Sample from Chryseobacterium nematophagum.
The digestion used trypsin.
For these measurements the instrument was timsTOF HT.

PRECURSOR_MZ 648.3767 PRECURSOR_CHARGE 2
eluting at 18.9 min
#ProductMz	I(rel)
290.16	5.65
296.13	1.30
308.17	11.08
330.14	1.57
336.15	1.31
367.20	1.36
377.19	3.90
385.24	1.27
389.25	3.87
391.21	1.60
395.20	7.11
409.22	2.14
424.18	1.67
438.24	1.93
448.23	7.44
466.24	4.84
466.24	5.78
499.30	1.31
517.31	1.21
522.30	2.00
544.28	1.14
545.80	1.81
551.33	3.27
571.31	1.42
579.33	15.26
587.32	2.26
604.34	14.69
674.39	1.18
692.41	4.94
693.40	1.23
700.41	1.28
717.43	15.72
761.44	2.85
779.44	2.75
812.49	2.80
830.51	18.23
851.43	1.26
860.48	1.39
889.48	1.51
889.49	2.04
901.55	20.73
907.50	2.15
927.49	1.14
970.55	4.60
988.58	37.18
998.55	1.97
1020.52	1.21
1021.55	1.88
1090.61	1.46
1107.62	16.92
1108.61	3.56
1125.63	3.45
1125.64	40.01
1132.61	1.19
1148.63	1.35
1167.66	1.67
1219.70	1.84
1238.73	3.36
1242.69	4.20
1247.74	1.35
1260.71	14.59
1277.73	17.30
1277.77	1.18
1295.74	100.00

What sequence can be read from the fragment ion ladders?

The precursor's neutral mass is 1294.739 Da, given m/z 648.3767 and charge 2+.

y ladder (C-terminus first), start = water + proton (19.018):
y 389.25: +370.23 = an unresolved gap
y 517.31: +128.06 = Q
y 604.34: +87.03 = S
y 717.43: +113.09 = L/I
y 830.51: +113.08 = L/I
y 901.55: +71.04 = A
y 988.58: +87.03 = S
y 1125.64: +137.06 = H
y 1238.73: +113.09 = L/I
Final y -> MH+: 57.02 = G

b ions in order from the N-terminus, measured from a proton (1.007):
b 308.17: +307.16 = an unresolved gap
b 395.20: +87.03 = S
b 466.24: +71.04 = A
b 579.33: +113.09 = L/I
b 692.41: +113.08 = L/I
b 779.44: +87.03 = S
b 907.50: +128.06 = Q
b 1021.55: +114.05 = N
Remaining mass between the last b ion and MH+ - H2O: 256.19 = tentatively K + K

Putting the steps together: GLHSALLSQN{256.19}. This is not a full sequence. L is written for L/I.

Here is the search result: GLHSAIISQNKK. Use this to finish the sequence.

256.19: KK, 256.190 by calculation
Its calculated mass is 1294.736 Da, and the precursor gives 1294.739.

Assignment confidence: 99%
Fragment matches:
y3	389.25
y4	517.31
y5	604.34
y6	717.43
y7	830.51
y8	901.55
y9	988.58
y10	1125.64
y11	1238.73
b3	308.17
b4	395.20
b5	466.24
b6	579.33
b6++	290.16
b7	692.41
b8	779.44
b9	907.50
b10	1021.55
y4-H2O	499.30
y5-NH3	587.32
y6-NH3	700.41
y7-H2O	812.49
y9-H2O	970.55
y10-H2O	1107.62
y10-NH3	1108.61
b4-H2O	377.19
b5-H2O	448.23
b7-H2O	674.39
b8-H2O	761.44
b9-H2O	889.49
b11-NH3	1132.61
a5	438.24
a6	551.33
prec	1295.74
internal HSA	296.13
internal SQN	330.14
internal SAII	385.24
internal LHSA	409.22